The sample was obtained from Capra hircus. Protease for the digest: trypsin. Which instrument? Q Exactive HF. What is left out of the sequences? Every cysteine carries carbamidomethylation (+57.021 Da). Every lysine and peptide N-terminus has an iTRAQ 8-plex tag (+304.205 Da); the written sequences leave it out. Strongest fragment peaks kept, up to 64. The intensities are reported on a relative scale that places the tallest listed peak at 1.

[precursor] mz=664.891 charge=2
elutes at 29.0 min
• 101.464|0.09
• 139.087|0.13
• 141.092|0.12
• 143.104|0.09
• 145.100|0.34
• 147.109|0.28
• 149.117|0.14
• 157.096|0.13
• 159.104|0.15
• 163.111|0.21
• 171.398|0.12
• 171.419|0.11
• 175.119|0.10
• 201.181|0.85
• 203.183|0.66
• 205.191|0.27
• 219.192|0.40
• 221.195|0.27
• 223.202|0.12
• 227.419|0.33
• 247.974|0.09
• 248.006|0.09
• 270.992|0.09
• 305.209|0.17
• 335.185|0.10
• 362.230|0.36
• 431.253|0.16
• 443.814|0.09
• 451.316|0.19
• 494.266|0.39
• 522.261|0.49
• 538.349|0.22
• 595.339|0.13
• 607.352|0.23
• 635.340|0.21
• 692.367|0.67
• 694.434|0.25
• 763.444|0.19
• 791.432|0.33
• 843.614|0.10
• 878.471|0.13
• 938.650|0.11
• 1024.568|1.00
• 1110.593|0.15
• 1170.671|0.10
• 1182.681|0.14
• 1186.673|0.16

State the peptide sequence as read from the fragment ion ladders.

The precursor is at m/z 664.891, its charge is 2+, and its neutral mass is 1327.767 Da.

In the y series, reading runs from the C-terminus and begins at water plus a proton (19.018):
y1 451.316: +432.298 = K(+304.21)
y2 538.349: +87.033 = S
y? 694.434: +156.085 = a gap consistent with R, or G + V
From the final y ion to the full peptide (MH+): 634.34 = a gap that this step does not resolve

b series, N-terminal residue first, counted from a proton (1.007):
b1 362.230: +361.223 = G with the terminal +304.21
b2 522.261: +160.031 = C(+57.02)
b3 635.340: +113.079 = L/I
b4 692.367: +57.027 = G
b5 791.432: +99.065 = V
b6 878.471: +87.039 = S
From: last b ion; to: whole peptide (MH+ - H2O); difference: 432.29 = K(+304.21)

It matches GCLGVSK, which is 1327.774 Da by calculation. The mass differences alone cannot distinguish L from I.

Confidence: 99%
Fragment matches: 451.316 (y1), 538.349 (y2), 694.434 (y4), 362.230 (b1), 522.261 (b2), 635.340 (b3), 692.367 (b4), 791.432 (b5), 878.471 (b6), 494.266 (a2), 607.352 (a3), 305.209 (tag ion)